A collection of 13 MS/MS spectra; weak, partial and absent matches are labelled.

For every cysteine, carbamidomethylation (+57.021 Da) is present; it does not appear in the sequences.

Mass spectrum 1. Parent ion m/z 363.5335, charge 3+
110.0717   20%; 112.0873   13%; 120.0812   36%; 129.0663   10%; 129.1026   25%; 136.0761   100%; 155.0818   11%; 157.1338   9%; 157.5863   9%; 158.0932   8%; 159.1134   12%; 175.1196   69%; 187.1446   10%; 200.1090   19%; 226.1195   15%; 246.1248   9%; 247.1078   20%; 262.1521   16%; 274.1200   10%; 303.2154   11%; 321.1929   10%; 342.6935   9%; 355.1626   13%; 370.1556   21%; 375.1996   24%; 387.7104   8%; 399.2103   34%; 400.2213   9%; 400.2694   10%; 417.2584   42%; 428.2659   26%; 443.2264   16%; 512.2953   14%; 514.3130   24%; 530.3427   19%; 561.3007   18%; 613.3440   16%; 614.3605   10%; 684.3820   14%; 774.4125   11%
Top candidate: QYIATIHSR
Confidence: 99%
Labelled peaks: 110.0717 (H immonium) | 112.0873 (R-NH3 immonium) | 136.0761 (Y immonium) | 158.0932 (y1-NH3+) | 175.1196 (y1+) | 200.1090 (y3++) | 262.1521 (y2+) | 274.1200 (b2-H2O+) | 342.6935 (y6++) | 399.2103 (y3+) | 512.2953 (y4+) | 613.3440 (y5+) | 684.3820 (y6+)

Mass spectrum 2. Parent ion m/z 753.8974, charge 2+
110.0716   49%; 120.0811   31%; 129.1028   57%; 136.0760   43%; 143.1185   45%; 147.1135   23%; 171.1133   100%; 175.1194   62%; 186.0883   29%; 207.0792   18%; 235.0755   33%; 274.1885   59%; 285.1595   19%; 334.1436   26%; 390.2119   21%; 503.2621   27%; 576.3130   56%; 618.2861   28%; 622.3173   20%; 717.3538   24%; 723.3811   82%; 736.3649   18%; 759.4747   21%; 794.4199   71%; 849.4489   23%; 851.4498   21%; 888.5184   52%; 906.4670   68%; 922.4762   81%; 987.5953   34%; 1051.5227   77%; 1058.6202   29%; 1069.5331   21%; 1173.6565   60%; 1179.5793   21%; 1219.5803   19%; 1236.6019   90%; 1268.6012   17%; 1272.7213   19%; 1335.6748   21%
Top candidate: M(ox)SVDAVEIETLRK
Confidence: 99%
Labelled peaks: 129.1028 (y1-H2O+) | 147.1135 (y1+) | 207.0792 (a2+) | 235.0755 (b2+) | 334.1436 (b3+) | 759.4747 (y6+) | 888.5184 (y7+) | 987.5953 (y8+) | 1058.6202 (y9+) | 1173.6565 (y10+) | 1272.7213 (y11+)
Probable second peptide in the scan: VAVGQEQAFSVNTR, charge 2, m/z 753.39; its peaks: 171.1133 (b2+) | 175.1194 (y1+) | 390.2119 (y3+) | 576.3130 (y5+) | 723.3811 (y6+) | 794.4199 (y7+) | 922.4762 (y8+) | 1051.5227 (y9+) | 1179.5793 (y10+) | 1236.6019 (y11+) | 1335.6748 (y12+)

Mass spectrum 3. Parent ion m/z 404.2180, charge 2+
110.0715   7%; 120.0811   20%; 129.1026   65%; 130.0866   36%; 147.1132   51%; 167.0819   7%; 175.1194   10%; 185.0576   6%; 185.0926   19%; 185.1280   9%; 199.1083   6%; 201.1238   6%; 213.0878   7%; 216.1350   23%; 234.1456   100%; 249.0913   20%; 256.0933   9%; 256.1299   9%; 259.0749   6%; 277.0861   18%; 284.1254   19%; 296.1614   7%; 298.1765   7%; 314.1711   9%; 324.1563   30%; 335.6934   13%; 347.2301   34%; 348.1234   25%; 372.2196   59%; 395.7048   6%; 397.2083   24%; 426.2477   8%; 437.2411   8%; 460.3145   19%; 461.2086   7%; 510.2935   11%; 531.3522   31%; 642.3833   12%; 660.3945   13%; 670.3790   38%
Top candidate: M(ox)EALISK
Confidence: 99%
Labelled peaks: 129.1026 (y1-H2O+) | 130.0866 (y1-NH3+) | 147.1132 (y1+) | 185.1280 (internal AL) | 201.1238 (internal IS) | 213.0878 (b2-CH4SO+) | 216.1350 (y2-H2O+) | 234.1456 (y2+) | 249.0913 (a2+) | 259.0749 (b2-H2O+) | 277.0861 (b2+) | 284.1254 (b3-CH4SO+) | 296.1614 (internal EAL-H2O) | 314.1711 (internal EAL) | 347.2301 (y3+) | 348.1234 (b3+) | 372.2196 (precursor-CH4SO++) | 395.7048 (precursor-NH3++) | 397.2083 (b4-CH4SO+) | 460.3145 (y4+) | 461.2086 (b4+) | 510.2935 (b5-CH4SO+) | 531.3522 (y5+) | 642.3833 (y6-H2O+) | 660.3945 (y6+)

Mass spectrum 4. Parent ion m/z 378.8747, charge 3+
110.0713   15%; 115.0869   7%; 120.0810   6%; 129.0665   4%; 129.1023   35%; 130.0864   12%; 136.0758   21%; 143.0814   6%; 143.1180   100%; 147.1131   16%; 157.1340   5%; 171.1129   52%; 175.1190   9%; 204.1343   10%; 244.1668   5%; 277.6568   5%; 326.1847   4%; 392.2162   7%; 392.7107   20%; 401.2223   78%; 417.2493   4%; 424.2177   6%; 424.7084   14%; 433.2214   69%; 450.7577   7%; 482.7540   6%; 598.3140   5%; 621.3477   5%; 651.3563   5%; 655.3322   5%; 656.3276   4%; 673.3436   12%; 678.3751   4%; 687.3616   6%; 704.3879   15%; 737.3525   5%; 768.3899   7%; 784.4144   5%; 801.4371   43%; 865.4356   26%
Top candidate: VAVPM(ox)RFNGK
Confidence: 99%
Labelled peaks: 120.0810 (F immonium) | 129.1023 (y1-H2O+) | 130.0864 (y1-NH3+) | 143.1180 (a2+) | 147.1131 (y1+) | 171.1129 (b2+) | 204.1343 (y2+) | 401.2223 (y7-CH4SO++) | 424.7084 (y7-NH3++) | 433.2214 (y7++) | 450.7577 (y8-CH4SO++) | 482.7540 (y8++) | 621.3477 (y5+) | 704.3879 (y6-CH4SO+) | 768.3899 (y6+) | 801.4371 (y7-CH4SO+) | 865.4356 (y7+)

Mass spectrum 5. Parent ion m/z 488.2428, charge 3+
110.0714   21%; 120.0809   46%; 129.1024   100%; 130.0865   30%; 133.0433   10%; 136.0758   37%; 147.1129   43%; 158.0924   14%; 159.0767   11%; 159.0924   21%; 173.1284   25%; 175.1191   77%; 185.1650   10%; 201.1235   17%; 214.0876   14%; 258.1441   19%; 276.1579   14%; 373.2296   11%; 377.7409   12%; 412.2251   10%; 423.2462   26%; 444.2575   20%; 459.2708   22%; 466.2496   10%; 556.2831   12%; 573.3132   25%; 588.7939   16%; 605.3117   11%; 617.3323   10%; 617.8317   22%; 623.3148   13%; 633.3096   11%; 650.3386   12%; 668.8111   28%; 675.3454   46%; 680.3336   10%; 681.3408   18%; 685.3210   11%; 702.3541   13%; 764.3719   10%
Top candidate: KLMMEQENGNLR
Confidence: 99%
Labelled peaks: 158.0924 (y1-NH3+) | 175.1191 (y1+) | 373.2296 (b3+) | 459.2708 (y4+) | 556.2831 (y5-NH3+) | 573.3132 (y5+) | 633.3096 (b5+) | 685.3210 (y6-NH3+) | 702.3541 (y6+)

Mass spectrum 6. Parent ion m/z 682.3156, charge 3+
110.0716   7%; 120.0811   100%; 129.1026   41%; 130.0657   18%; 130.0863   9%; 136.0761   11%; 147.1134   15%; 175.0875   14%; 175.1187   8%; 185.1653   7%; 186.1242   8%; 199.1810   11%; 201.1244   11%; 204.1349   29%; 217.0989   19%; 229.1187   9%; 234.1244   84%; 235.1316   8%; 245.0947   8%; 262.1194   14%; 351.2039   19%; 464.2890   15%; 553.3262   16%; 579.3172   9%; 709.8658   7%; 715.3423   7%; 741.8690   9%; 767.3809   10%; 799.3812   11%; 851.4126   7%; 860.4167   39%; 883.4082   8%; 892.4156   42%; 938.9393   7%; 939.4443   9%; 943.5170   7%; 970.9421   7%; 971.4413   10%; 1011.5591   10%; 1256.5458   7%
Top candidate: NFGEDM(ox)DDERLKDLFGK
Confidence: 99%
Labelled peaks: 120.0811 (F immonium) | 129.1026 (y1-H2O+) | 130.0863 (y1-NH3+) | 147.1134 (y1+) | 186.1242 (y2-H2O+) | 201.1244 (internal DL-CO) | 204.1349 (y2+) | 229.1187 (internal DL) | 234.1244 (a2+) | 245.0947 (b2-NH3+) | 262.1194 (b2+) | 351.2039 (y3+) | 464.2890 (y4+) | 553.3262 (y9++) | 579.3172 (y5+) | 709.8658 (y12-CH4SO++) | 741.8690 (y12++) | 767.3809 (y13-CH4SO++) | 799.3812 (y13++) | 860.4167 (y15-CH4SO++) | 883.4082 (y15-H2O++) | 892.4156 (y15++)

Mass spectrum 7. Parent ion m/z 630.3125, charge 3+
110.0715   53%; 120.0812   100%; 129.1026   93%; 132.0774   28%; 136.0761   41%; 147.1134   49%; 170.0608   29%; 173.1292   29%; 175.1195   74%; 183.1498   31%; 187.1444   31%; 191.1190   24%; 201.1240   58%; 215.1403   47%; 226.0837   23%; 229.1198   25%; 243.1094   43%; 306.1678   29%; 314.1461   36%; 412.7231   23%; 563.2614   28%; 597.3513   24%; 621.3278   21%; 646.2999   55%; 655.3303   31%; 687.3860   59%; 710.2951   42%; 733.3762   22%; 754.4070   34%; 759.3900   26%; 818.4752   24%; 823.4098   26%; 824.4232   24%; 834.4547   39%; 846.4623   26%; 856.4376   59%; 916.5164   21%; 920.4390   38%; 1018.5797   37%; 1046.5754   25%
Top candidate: AFIHWVSQPLM(ox)CEVR
Confidence: 90%
Labelled peaks: 110.0715 (H immonium) | 120.0812 (F immonium) | 175.1195 (y1+) | 191.1190 (a2+) | 563.2614 (y4+) | 646.2999 (y5-CH4SO+) | 655.3303 (b5+) | 710.2951 (y5+) | 754.4070 (b6+) | 856.4376 (y7-CH4SO+) | 920.4390 (y7+)

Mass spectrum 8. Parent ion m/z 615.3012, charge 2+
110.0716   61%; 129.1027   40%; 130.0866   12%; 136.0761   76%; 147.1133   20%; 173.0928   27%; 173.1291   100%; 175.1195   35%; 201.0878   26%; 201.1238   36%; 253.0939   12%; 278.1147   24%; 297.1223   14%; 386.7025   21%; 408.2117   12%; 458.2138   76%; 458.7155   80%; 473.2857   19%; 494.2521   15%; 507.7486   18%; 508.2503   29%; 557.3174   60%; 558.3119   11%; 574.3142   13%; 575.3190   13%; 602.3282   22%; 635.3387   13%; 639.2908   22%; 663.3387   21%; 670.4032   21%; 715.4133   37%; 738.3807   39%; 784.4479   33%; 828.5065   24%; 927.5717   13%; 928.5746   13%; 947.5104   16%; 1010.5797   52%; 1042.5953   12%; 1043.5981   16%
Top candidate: MELLHQSSER
Confidence: 60%
Other contenders: none of these 40%
Labelled peaks: 110.0716 (H immonium) | 175.1195 (y1+)

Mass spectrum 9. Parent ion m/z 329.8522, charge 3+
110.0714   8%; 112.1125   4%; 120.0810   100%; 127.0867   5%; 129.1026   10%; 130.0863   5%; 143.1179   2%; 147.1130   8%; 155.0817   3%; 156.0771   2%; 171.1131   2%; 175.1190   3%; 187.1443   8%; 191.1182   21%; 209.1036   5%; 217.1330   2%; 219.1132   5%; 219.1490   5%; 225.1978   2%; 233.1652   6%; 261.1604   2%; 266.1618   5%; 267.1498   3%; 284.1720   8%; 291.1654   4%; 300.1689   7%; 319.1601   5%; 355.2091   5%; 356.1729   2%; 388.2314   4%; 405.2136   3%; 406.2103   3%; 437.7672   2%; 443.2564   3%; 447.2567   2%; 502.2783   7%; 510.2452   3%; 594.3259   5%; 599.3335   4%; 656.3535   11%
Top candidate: AFLGPFAHK
Confidence: 99%
Labelled peaks: 110.0714 (H immonium) | 120.0810 (F immonium) | 127.0867 (internal GP-CO) | 129.1026 (y1-H2O+) | 130.0863 (y1-NH3+) | 143.1179 (internal LG-CO) | 147.1130 (y1+) | 155.0817 (internal GP) | 171.1131 (internal LG) | 191.1182 (a2+) | 209.1036 (internal AH) | 219.1132 (b2+) | 233.1652 (internal FL-CO) | 261.1604 (internal FL) | 266.1618 (y2-H2O+) | 284.1720 (y2+) | 300.1689 (y5++) | 355.2091 (y3+) | 356.1729 (internal FAH) | 502.2783 (y4+) | 599.3335 (y5+) | 656.3535 (y6+)

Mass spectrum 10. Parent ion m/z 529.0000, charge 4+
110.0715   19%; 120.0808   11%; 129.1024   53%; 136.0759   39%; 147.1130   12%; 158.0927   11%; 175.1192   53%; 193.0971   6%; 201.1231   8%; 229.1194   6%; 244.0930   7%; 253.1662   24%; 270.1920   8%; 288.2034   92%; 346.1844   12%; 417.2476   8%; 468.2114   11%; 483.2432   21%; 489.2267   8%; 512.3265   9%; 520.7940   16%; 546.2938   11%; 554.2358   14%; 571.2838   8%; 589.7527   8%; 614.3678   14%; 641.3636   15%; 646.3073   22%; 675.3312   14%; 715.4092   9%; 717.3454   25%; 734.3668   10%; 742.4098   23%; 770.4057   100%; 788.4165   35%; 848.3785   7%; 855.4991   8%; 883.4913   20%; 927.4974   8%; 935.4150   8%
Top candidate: LKVEGYSGTAGDSMAYHNGR
Confidence: 90%
Labelled peaks: 110.0715 (H immonium) | 136.0759 (Y immonium) | 158.0927 (y1-NH3+) | 175.1192 (y1+) | 244.0930 (internal AGD) | 346.1844 (y3+) | 468.2114 (y8++) | 483.2432 (y4+) | 554.2358 (y10++) | 589.7527 (y11++) | 646.3073 (y5+) | 717.3454 (y6+) | 848.3785 (y7+) | 935.4150 (y8+)

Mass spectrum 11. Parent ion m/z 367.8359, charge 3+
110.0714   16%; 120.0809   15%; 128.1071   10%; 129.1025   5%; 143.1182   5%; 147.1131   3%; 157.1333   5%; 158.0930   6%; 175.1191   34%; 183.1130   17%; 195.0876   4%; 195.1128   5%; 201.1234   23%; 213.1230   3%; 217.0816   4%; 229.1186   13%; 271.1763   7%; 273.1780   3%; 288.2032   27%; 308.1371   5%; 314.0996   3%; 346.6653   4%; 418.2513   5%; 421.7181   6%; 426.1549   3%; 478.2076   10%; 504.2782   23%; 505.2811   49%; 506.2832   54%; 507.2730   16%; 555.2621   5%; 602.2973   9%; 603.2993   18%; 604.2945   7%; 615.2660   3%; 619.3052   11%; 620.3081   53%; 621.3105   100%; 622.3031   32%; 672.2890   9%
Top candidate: MGAGLGHGMDR
Confidence: 90%
Labelled peaks: 110.0714 (H immonium) | 158.0930 (y1-NH3+) | 175.1191 (y1+) | 308.1371 (y5++) | 478.2076 (y4+) | 615.2660 (y5+) | 672.2890 (y6+)

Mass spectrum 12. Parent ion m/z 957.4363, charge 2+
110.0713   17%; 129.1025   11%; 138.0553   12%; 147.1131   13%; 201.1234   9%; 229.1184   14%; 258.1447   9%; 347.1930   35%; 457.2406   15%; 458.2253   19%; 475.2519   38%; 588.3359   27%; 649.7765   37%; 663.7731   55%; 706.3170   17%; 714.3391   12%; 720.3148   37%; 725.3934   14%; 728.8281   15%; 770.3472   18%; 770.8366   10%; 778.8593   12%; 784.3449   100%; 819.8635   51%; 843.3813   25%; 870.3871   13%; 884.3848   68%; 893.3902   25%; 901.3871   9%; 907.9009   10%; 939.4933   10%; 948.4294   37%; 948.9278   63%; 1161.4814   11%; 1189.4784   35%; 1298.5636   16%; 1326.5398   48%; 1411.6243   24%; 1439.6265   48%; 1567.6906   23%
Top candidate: VEEEEERCQHLQAEK
Confidence: 99%
Labelled peaks: 110.0713 (H immonium) | 129.1025 (y1-H2O+) | 147.1131 (y1+) | 201.1234 (a2+) | 229.1184 (b2+) | 258.1447 (y2-H2O+) | 347.1930 (y3+) | 457.2406 (y4-H2O+) | 458.2253 (y4-NH3+) | 475.2519 (y4+) | 588.3359 (y5+) | 663.7731 (b10++) | 714.3391 (y11++) | 720.3148 (b11++) | 725.3934 (y6+) | 770.3472 (y12-NH3++) | 778.8593 (y12++) | 784.3449 (b12++) | 819.8635 (b13++) | 843.3813 (y13++) | 884.3848 (b14++) | 901.3871 (b7+) | 907.9009 (y14++) | 948.4294 (precursor-H2O++) | 948.9278 (precursor-NH3++) | 1161.4814 (a9+) | 1189.4784 (b9+) | 1326.5398 (b10+) | 1411.6243 (a11+) | 1439.6265 (b11+) | 1567.6906 (b12+)

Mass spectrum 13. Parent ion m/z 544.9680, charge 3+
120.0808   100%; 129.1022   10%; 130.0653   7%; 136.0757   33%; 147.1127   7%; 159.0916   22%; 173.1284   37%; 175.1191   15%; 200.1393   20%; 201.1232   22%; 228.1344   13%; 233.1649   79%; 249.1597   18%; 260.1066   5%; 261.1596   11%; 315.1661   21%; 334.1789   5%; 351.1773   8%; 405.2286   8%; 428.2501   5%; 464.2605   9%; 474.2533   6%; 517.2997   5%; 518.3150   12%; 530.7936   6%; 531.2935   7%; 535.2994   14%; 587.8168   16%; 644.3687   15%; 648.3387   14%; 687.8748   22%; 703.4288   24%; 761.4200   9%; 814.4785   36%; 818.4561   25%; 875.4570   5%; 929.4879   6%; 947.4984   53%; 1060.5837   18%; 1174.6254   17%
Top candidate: FLTPDGAIDKVLSEK
Confidence: 90%
Labelled peaks: 120.0808 (F immonium) | 129.1022 (y1-H2O+) | 147.1127 (y1+) | 233.1649 (a2+) | 261.1596 (b2+) | 428.2501 (internal AIDK) | 587.8168 (y11++) | 703.4288 (y6+) | 818.4561 (y7+) | 1174.6254 (y11+)

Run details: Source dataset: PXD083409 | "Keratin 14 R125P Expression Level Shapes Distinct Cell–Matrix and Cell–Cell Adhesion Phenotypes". The origin of the sample is Homo sapiens. Cleaved with trypsin. The data come from Q Exactive HF.